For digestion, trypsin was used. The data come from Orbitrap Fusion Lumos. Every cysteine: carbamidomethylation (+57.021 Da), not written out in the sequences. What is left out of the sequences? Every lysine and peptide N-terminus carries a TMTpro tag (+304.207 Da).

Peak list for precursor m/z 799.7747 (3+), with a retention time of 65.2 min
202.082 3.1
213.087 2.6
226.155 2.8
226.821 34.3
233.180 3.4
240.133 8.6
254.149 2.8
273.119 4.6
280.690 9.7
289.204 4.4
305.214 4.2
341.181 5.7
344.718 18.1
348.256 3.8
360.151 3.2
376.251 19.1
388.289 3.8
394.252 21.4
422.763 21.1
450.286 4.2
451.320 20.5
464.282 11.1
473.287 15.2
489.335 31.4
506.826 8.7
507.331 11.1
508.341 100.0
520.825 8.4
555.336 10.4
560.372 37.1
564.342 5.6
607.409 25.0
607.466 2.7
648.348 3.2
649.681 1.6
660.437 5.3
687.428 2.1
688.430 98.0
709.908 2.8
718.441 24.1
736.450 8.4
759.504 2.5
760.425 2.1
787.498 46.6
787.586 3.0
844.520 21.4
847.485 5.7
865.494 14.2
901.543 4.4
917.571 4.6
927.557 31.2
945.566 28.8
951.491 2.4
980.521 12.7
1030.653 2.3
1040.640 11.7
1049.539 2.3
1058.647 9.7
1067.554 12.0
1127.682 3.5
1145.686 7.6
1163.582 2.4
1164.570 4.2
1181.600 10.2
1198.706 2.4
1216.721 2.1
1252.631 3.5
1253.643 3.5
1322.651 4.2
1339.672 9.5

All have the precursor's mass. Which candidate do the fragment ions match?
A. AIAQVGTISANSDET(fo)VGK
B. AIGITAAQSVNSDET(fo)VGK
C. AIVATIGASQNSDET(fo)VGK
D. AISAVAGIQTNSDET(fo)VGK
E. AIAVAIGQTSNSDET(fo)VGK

A fits best.

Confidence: probable, 90%
Peak assignments: NS internal at 202.08 | SAN internal at 273.12 | tag ion at 305.21 | a_1 at 348.26 | SANS internal at 360.15 | b_1 at 376.25 | y_1 at 451.32 | b_2 at 489.34 | y_2 at 508.34 | b_3 at 560.37 | y_3 at 607.41 | a_4 at 660.44 | b_4 at 688.43 | y_4-H2O at 718.44 | y_4 at 736.45 | a_5 at 759.50 | b_5 at 787.50 | b_6 at 844.52 | y_5-H2O at 847.49 | y_5 at 865.49 | a_7 at 917.57 | b_7-H2O at 927.56 | b_7 at 945.57 | y_6 at 980.52 | a_8 at 1030.65 | b_8-H2O at 1040.64 | y_7-H2O at 1049.54 | b_8 at 1058.65 | y_7 at 1067.55 | b_9-H2O at 1127.68 | b_9 at 1145.69 | y_8-H2O at 1163.58 | y_8-NH3 at 1164.57 | y_8 at 1181.60 | b_10-H2O at 1198.71 | b_10 at 1216.72 | y_9 at 1252.63 | y_9 isotope at 1253.64 | y_10 at 1339.67